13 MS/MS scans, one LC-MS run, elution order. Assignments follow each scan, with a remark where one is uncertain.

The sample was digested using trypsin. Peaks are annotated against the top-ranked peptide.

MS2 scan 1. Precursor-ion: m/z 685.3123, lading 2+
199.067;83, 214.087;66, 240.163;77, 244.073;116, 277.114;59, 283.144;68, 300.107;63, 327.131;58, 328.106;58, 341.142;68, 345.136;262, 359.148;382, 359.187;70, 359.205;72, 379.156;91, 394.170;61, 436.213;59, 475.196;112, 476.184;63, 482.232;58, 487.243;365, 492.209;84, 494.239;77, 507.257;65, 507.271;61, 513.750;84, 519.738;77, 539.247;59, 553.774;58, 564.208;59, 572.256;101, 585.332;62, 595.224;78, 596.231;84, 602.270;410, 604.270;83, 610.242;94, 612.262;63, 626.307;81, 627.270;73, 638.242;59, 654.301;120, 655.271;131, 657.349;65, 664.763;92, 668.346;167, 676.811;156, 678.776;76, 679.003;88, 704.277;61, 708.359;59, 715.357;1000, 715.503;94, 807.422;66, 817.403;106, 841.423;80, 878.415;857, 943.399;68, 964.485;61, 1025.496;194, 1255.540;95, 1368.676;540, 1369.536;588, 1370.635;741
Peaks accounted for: 359.148 y4, 487.243 y5 +K, 602.270 y6 +D, 715.357 y7 +I, 878.415 y8 +Y, 1025.496 y9 +F, 345.136 b3 +NTE, 492.209 b4 +F, 655.271 b5 +Y, 341.142 y4-H2O, 199.067 b2-NH3, 327.131 b3-H2O, 328.106 b3-NH3, 638.242 b5-NH3, 627.270 a5, 676.811 precursor-NH3++, 539.247 internal FYID
Best hit: NTEFYIDKPGDA
Assignment confidence: strong
Competing matches: none in contention
Chemical formula: C61H88N14O22 | Specificity: one end was not made by the enzyme

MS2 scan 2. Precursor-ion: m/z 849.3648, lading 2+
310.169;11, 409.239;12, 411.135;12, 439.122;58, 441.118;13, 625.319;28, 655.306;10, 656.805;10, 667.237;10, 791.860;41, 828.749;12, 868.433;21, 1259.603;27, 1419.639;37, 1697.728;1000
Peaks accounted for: no assignments
Best hit: unidentified

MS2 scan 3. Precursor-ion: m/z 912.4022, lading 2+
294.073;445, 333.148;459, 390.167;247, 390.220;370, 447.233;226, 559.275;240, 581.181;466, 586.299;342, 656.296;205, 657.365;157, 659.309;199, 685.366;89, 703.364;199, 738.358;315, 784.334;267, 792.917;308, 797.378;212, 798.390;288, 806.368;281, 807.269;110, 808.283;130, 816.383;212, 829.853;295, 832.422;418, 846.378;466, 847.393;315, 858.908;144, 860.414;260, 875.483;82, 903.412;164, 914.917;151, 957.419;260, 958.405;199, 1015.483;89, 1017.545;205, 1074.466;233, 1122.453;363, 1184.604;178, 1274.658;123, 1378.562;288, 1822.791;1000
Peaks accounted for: 294.073 y2 +C(+57.02)D, 581.181 y5 +DTA, 807.269 y7 +PE, 1378.562 y13, 333.148 b3 +NAF, 703.364 b7, 832.422 b8 +E, 1017.545 b10 +GK, 846.378 y16-H2O++, 586.299 b6-H2O, 685.366 b7-H2O, 903.412 precursor-H2O++
Best hit: NAFIGTVEGKPEDTAC(+57.02)D
Assignment confidence: moderate
Competing matches: none in contention

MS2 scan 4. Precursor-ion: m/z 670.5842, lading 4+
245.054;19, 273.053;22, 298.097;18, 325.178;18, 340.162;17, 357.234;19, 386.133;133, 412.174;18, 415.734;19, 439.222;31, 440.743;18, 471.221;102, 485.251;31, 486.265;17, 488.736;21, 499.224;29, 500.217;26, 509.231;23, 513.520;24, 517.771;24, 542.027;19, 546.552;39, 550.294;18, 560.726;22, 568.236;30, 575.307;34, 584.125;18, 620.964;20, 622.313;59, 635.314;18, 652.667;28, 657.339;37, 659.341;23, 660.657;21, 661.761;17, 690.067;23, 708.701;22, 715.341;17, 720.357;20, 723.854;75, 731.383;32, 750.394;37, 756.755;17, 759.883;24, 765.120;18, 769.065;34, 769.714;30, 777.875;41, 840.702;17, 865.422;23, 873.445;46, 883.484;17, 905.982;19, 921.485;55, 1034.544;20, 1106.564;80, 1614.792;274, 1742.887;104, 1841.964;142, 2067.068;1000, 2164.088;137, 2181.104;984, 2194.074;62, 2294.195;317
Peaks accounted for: 485.251 y3 +YFR, 622.313 y4 +H, 750.394 y5 +K, 865.422 y6 +D, 1106.564 y8 +LQ, 723.854 y11++ +PQD, 1614.792 y13 +PA, 1742.887 y14 +K, 1841.964 y15 +V, 921.485 y15++, 657.339 y16+++ +Q, 2067.068 y17 +P, 2181.104 y18 +N, 2294.195 y19 +I, 273.053 b2 +C(+39.99)E, 386.133 b3 +L, 499.224 b4 +I, 488.736 y7-NH3++, 715.341 y11-NH3++, 2164.088 y18-NH3, 245.054 a2, 471.221 a4, 340.162 internal NPQ, 509.231 internal PAPQD
Best hit: C(+39.99)ELINPQVKPAPQDLQDKHYFR
Assignment confidence: moderate
Competing matches: none in contention

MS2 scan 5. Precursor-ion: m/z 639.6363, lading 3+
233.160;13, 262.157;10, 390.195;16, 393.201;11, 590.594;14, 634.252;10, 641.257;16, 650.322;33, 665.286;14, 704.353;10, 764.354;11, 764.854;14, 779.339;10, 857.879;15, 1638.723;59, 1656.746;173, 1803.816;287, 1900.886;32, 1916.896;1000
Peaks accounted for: 764.354 y14++, 1656.746 y15 +E, 1803.816 y16 +F, 390.195 b3 +IFE, 779.339 b13++, 1638.723 y15-H2O, 233.160 a2, 1916.896 precursor, 764.854 y14++ 13C
Best hit: IFENDPFAKLDQTGVGK with a calcium ion in place of two protons (+37.947 Da); the site is not settled
Assignment confidence: weak
Competing matches: none in contention

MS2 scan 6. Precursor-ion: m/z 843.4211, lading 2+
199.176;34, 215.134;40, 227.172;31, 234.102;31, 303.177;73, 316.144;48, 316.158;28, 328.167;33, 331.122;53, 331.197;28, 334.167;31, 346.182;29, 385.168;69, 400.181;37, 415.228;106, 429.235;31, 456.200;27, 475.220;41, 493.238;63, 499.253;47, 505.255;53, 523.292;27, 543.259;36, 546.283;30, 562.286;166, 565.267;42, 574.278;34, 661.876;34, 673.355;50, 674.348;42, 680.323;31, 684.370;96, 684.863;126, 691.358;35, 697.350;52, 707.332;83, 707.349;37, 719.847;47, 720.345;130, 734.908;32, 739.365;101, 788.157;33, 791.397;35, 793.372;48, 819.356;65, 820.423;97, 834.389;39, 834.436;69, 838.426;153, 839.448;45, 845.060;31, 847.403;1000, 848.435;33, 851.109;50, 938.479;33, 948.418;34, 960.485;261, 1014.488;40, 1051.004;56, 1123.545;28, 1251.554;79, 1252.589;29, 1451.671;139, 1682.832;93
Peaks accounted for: 303.177 y2 +QR, 565.267 y4 +FD, 847.403 y7 +PGQ, 960.485 y8 +L, 1123.545 y9 +Y, 1252.589 y10 +E, 719.847 y12++ +SV, 793.372 y13++ +F, 562.286 b5, 838.426 b7 +YL, 316.158 b3-H2O, 415.228 b4-H2O, 707.332 b6-H2O, 820.423 b7-H2O, 834.389 precursor-NH3++, 720.345 y12++ 13C
Best hit: VFSVEYLPGQFDQR with an M+1 precursor
Assignment confidence: very strong
Competing matches: none in contention
Chemical formula: C78H113N19O23

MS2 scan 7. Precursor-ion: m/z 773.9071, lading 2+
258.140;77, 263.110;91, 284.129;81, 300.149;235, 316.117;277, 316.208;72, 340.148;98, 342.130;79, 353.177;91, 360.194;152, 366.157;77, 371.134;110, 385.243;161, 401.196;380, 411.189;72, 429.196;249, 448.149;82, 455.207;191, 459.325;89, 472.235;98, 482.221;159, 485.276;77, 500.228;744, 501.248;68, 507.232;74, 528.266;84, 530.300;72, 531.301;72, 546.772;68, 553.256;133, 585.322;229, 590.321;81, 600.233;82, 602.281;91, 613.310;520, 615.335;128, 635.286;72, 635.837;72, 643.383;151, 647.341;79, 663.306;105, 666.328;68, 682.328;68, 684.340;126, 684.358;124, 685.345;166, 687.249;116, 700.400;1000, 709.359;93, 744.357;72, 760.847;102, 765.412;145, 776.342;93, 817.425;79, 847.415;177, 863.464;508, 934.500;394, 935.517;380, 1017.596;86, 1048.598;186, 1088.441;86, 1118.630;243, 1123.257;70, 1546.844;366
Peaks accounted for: 360.194 y4, 530.300 y6 +GI, 643.383 y7 +L, 700.400 y8 +G, 863.464 y9 +Y, 934.500 y10 +A, 1118.630 y12 +AL, 316.117 b3 +AQ(+0.98)D, 429.196 b4 +L, 500.228 b5 +A, 613.310 b6 +L, 684.358 b7 +A, 847.415 b8 +Y, 411.189 b4-H2O, 482.221 b5-H2O, 666.328 b7-H2O, 401.196 a4, 472.235 a5, 585.322 a6, 765.412 precursor-NH3++
Best hit: AQ(+0.98)DLALAYGLGIGGAR
Assignment confidence: strong
Competing matches: none in contention
Chemical formula: C68H111N19O22

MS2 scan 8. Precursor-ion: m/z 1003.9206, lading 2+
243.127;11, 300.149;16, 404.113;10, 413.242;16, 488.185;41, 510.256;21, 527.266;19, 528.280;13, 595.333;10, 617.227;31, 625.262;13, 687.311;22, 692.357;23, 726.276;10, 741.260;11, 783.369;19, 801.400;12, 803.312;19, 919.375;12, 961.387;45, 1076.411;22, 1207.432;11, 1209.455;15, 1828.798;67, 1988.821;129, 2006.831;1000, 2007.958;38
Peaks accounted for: 488.185 y4, 617.227 y5 +E, 803.312 y6 +W, 961.387 y8 +GT, 1076.411 y9 +D, 1207.432 y10 +M, 413.242 b4, 687.311 b6 +NC(+57.02), 1828.798 b16, 510.256 b5-NH3, 783.369 b7-NH3, 2006.831 precursor
Best hit: LGIENC(+57.02)LMDGTWEHATC(+57.02)
Assignment confidence: very strong
Competing matches: none in contention
Chemical formula: C83H127N23O29S3 | Specificity: one end was not made by the enzyme

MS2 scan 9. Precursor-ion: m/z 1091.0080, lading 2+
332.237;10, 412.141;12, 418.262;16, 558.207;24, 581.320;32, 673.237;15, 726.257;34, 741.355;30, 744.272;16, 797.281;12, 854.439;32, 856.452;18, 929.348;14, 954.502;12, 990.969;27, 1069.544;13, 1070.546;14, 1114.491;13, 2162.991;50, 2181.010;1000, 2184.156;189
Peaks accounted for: 418.262 y4, 581.320 y5 +Y, 741.355 y6 +C(+57.02), 854.439 y7 +L, 990.969 y19++, 558.207 b6, 673.237 b7 +D, 744.272 b8 +A, 929.348 b10 +AN, 412.141 b5-NH3, 726.257 b8-H2O
Best hit: AEGGNEDAANAIDVLC(+57.02)YSIAK
Assignment confidence: strong
Competing matches: none in contention
Chemical formula: C91H145N25O35S | Specificity: one end was not made by the enzyme

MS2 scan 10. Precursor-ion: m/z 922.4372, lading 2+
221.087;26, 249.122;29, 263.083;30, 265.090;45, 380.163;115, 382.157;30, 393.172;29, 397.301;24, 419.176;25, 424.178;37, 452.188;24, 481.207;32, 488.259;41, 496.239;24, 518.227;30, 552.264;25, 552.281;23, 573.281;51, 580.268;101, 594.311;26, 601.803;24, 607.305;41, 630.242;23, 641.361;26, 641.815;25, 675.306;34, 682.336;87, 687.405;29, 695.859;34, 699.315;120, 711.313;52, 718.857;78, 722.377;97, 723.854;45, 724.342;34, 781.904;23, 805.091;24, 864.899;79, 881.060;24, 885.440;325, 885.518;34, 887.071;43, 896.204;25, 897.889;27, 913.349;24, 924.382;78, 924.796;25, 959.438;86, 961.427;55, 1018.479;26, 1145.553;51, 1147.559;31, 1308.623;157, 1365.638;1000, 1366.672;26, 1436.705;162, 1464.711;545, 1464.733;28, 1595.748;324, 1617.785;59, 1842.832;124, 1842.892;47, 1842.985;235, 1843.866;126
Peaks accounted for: 249.122 y2 +MV, 380.163 y3 +M, 699.315 y6 +YGV, 959.438 y8 +PY, 722.377 b6, 885.440 b7 +Y, 1145.553 b9 +PY, 573.281 b9++, 1308.623 b10 +Y, 1365.638 b11 +G, 1464.711 b12 +V, 1595.748 b13 +M, 723.854 b12-H2O++, 724.342 b12-NH3++, 1436.705 a12, 1843.866 precursor, 393.172 internal TQY, 419.176 internal GVMM, 481.207 internal PYYG, 580.268 internal PYYGV, 711.313 internal PYYGVM
Best hit: EILHTQYPYYGVMMV
Assignment confidence: very strong
Competing matches: none in contention
Chemical formula: C86H126N18O23S2 | Specificity: one end was not made by the enzyme

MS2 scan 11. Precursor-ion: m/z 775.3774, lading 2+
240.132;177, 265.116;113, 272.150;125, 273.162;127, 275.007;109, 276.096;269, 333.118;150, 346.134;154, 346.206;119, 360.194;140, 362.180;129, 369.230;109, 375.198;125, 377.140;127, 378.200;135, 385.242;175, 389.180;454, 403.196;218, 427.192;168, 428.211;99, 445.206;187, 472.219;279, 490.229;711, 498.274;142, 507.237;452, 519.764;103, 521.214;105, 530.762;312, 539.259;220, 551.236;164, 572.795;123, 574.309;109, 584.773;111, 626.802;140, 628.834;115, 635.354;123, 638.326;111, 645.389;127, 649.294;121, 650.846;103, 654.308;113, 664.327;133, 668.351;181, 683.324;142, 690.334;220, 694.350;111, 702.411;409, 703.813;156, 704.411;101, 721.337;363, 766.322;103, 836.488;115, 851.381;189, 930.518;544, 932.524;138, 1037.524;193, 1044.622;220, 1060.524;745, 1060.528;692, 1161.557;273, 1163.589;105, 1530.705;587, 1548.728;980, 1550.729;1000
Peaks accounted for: 551.236 y5, 664.327 y6 +L, 721.337 y7 +G, 1060.528 y10 +PLE, 530.762 y10++, 1161.557 y11 +T, 276.096 b3 +SMG, 389.180 b4 +L, 490.229 b5 +T, 628.834 y12-H2O++, 472.219 b5-H2O, 403.196 internal MGLT
Best hit: SMGLTPLEGLMMGGR
Assignment confidence: strong
Competing matches: none in contention
Chemical formula: C64H112N18O20S3 | Specificity: one end was not made by the enzyme

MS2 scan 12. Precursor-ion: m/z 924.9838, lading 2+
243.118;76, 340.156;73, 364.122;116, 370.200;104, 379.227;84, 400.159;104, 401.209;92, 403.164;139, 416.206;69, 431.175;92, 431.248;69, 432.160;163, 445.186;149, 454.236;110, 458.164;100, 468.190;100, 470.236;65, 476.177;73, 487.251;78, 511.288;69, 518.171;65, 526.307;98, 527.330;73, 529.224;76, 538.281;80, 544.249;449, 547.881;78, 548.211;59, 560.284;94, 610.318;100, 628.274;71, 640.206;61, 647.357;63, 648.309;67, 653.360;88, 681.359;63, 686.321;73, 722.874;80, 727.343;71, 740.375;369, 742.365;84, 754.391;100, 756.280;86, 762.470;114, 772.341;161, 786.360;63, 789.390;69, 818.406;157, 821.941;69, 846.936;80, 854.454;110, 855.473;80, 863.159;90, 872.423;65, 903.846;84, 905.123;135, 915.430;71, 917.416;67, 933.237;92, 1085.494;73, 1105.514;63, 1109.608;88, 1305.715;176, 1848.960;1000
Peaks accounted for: 740.375 y7, 653.360 y12++, 846.936 y15++ +NC(+57.02)L, 431.175 b4, 544.249 b5 +L, 754.391 b7 +PL, 1109.608 b10 +ELI, 1305.715 b12 +PV, 1848.960 precursor
Best hit: VGNC(+57.02)LPLELIPVGTMVH
Assignment confidence: moderate
Competing matches: none in contention

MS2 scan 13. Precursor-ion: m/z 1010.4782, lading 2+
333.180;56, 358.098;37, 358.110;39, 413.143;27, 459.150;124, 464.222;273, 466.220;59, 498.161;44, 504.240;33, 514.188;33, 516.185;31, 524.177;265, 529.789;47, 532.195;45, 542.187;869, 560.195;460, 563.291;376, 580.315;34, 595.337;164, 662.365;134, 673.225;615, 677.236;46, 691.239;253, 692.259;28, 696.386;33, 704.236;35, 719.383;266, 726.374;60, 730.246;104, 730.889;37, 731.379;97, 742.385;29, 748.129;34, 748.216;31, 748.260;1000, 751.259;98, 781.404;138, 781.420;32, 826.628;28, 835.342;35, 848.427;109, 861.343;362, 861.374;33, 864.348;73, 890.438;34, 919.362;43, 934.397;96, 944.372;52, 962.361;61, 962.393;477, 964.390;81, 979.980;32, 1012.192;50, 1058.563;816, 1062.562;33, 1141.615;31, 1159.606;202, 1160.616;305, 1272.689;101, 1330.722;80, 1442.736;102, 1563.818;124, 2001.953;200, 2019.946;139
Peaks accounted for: 464.222 y4, 563.291 y5 +V, 662.365 y6 +V, 719.383 y7 +G, 848.427 y8 +E, 1058.563 y10 +PL, 529.789 y10++, 1159.606 y11 +T, 580.315 y11++, 1272.689 y12 +L, 730.889 y14++ +MG, 781.404 y15++ +T, 358.110 b3 +C(+39.99)VD, 459.150 b4 +T, 560.195 b5 +T, 691.239 b6 +M, 748.260 b7 +G, 861.343 b8 +L, 962.393 b9 +T, 1141.615 y11-H2O, 1442.736 y14-H2O, 542.187 b5-H2O, 673.225 b6-H2O, 730.246 b7-H2O, 944.372 b9-H2O, 934.397 a9, 2019.946 precursor
Best hit: C(+39.99)VDTTMGLTPLEGVVMGTR
Assignment confidence: moderate
Competing matches: none in contention